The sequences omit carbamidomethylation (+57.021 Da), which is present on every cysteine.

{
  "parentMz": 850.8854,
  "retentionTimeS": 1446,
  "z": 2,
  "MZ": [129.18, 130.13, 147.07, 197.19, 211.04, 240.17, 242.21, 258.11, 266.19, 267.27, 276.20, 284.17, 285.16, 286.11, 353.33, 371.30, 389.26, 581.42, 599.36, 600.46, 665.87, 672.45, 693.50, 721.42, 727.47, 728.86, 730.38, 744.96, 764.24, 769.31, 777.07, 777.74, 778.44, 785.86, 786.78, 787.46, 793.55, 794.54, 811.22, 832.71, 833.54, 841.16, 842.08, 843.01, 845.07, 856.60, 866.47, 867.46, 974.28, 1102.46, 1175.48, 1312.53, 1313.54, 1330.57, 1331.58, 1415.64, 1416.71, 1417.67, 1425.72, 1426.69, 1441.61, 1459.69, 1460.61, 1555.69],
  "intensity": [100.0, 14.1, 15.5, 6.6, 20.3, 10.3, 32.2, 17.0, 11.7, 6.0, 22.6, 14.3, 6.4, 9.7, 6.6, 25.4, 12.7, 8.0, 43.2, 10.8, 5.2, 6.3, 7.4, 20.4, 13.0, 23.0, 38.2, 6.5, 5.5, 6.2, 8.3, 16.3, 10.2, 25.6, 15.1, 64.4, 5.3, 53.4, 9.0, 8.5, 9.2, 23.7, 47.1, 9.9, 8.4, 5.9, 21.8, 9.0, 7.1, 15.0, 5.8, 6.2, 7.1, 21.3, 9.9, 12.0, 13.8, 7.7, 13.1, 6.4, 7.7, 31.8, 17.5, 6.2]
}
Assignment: QELSEQQAACSGHQK, likely / QELSEQQAACSGQHK, long shot
The peaks leave doubt about the order of one residue pair.
Neutral mass: 1699.756 Da
Explained peaks (top candidate): [(129.18, "y1-18"), (147.07, "y1"), (240.17, "b2-18"), (258.11, "b2"), (353.33, "b3-18"), (371.30, "b3"), (665.87, "y12(2+)"), (769.31, "y7-18"), (787.46, "y7"), (842.08, "prec-18(2+)"), (1312.53, "y12-18"), (1313.54, "y12-17"), (1330.57, "y12"), (1331.58, "y12 13C"), (1425.72, "y13-18"), (1555.69, "y14-17")]

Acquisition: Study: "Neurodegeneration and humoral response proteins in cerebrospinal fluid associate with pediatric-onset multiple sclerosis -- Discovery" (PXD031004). Material from Homo sapiens was analysed. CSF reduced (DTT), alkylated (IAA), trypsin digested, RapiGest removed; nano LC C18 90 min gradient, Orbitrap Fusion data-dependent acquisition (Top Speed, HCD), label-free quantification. The sample: material: cerebrospinal fluid; time: first demyelinating attack. Protease used: trypsin. Tandem mass spectra were obtained on Orbitrap Fusion. MS2 resolution: low (0.5 m/z tolerance).